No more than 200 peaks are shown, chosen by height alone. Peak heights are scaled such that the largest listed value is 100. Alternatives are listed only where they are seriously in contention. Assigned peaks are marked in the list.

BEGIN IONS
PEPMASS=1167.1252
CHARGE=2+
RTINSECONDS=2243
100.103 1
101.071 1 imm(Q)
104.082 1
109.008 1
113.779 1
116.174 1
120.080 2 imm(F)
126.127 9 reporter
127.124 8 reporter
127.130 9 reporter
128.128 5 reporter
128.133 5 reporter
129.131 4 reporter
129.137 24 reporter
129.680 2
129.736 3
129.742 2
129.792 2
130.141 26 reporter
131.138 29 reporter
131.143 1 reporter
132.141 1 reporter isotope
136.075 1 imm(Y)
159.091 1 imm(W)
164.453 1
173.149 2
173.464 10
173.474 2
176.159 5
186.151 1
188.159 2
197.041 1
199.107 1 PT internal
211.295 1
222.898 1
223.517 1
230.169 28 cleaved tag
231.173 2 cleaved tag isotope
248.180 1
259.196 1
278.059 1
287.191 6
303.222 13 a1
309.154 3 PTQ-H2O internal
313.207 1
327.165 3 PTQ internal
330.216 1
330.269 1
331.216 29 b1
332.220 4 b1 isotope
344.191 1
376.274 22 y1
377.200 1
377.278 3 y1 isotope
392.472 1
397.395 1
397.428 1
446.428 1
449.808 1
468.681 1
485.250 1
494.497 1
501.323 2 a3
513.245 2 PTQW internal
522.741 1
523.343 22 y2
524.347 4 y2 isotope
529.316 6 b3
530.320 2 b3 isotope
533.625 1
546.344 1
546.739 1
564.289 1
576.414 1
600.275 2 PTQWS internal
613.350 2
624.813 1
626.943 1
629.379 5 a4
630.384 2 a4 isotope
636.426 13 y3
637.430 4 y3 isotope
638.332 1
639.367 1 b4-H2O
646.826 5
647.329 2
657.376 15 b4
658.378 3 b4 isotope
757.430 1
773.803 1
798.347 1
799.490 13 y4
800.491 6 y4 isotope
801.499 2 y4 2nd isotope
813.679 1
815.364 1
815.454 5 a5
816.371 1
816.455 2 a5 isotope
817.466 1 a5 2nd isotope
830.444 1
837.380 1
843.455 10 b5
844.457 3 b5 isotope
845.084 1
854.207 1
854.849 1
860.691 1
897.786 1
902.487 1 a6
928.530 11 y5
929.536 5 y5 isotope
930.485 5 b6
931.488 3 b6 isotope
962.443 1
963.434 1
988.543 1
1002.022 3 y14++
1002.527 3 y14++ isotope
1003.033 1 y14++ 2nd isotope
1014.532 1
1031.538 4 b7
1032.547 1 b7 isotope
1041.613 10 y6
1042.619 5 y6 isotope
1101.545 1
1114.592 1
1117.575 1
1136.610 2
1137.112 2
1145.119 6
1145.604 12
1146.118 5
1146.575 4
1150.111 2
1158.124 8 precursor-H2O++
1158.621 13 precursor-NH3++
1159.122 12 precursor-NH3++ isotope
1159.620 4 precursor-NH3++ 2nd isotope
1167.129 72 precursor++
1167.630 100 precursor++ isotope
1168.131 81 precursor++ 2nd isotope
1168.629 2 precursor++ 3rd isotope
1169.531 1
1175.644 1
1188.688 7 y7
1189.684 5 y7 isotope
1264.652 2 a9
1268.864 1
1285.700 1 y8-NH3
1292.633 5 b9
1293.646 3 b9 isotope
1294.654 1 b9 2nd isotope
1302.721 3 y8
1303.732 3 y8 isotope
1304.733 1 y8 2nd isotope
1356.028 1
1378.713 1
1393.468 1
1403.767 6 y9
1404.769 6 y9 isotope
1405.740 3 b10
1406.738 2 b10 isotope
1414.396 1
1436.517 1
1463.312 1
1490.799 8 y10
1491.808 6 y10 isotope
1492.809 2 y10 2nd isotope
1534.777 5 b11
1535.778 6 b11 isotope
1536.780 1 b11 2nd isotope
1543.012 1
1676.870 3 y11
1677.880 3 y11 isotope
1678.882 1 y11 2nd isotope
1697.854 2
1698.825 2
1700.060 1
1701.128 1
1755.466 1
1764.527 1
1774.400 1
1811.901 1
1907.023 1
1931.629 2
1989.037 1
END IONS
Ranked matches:
* (+229.16)-TPTQWSTNFLEYLFK(+229.16) (99%)
Molecular formula: C106[13C]8H167N21[15N]2O29; Calculated mass: 2332.2509 Da; Species: Chaetomium thermophilum; Precursor neutral mass: 2332.236 Da; Order not shown by the fragments: P2-T3

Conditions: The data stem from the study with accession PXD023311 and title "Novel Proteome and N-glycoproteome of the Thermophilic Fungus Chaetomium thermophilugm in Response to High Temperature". Sample species: Thermochaetoides thermophila. Experimental condition: strain: CGMCC 3.17990; material: mycelium; medium: CCM medium; time: 3 days growth; temperature: 30, 50 and 55 °C mixed in one TMT set; fraction: 12. Digestion: trypsin. Instrument = Q Exactive Plus; fragmentation = HCD.